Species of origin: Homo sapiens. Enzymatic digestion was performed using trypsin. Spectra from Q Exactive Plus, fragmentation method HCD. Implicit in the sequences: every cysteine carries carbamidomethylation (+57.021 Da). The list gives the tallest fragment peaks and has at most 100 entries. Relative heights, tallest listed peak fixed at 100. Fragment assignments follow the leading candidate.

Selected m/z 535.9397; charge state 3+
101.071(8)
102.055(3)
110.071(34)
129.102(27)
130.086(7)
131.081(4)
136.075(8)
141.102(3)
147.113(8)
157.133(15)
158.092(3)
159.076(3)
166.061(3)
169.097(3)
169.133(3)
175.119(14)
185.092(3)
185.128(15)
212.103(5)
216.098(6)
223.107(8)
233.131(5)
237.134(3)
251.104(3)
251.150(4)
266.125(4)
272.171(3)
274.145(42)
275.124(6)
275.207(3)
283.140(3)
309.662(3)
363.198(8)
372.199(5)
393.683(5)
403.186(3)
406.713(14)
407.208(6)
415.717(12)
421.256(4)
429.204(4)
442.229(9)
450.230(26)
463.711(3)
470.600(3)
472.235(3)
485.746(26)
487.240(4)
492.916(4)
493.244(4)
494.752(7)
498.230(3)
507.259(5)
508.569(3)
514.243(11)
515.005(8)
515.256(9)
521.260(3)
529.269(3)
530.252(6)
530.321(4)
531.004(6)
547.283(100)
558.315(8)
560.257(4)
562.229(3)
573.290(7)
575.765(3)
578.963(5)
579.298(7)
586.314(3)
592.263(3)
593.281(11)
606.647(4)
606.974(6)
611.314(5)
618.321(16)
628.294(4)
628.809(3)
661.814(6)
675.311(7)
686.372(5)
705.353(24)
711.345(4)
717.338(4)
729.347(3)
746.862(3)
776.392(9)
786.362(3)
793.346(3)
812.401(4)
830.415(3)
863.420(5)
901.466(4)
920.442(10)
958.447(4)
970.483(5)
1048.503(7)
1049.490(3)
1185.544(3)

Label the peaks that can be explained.
175.119 is y1 +R, 363.198 is y3 +TS, 450.230 is y4 +S, 547.283 is y5 +P, 274.145 is y5++, 618.321 is y6 +A, 309.662 is y6++, 705.353 is y7 +S, 776.392 is y8 +A, 863.420 is y9 +S, 920.442 is y10 +G, 1048.503 is y11 +Q, 593.281 is y12++ +H, 661.814 is y13++ +H, 711.345 is y14++ +V, 746.862 is y15++ +A, 185.128 is b2 +LA, 421.256 is b4 +VH, 558.315 is b5 +H, 686.372 is b6 +Q, 372.199 is b7++ +G, 415.717 is b8++ +S, 901.466 is b9 +A, 494.752 is b10++ +S, 158.092 is y1-NH3, 529.269 is y5-H2O, 530.252 is y5-NH3, 406.713 is b8-H2O++, 407.208 is b8-NH3++, 442.229 is b9-H2O++, 970.483 is b10-H2O, 485.746 is b10-H2O++, 521.260 is b11-H2O++, 157.133 is a2, 530.321 is a5, 131.081 is internal SA-CO, 141.102 is internal AP-CO, 159.076 is internal SA, 169.097 is internal AP, 185.092 is internal PS, 216.098 is internal GSA, 237.134 is internal VH, 266.125 is internal HQ, 275.124 is internal HH, 403.186 is internal HHQ, 101.071 is immonium Q, 110.071 is immonium H

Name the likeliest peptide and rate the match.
{"LAVHHQGSASAPSTSR": 0.99}

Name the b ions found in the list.
b2, b4, b5, b6, b7, b8, b9 and b10.

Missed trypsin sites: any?
It has none.

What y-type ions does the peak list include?
y1, y3, y4, y5, y6, y7, y8, y9, y10, y11, y12, y13, y14 and y15.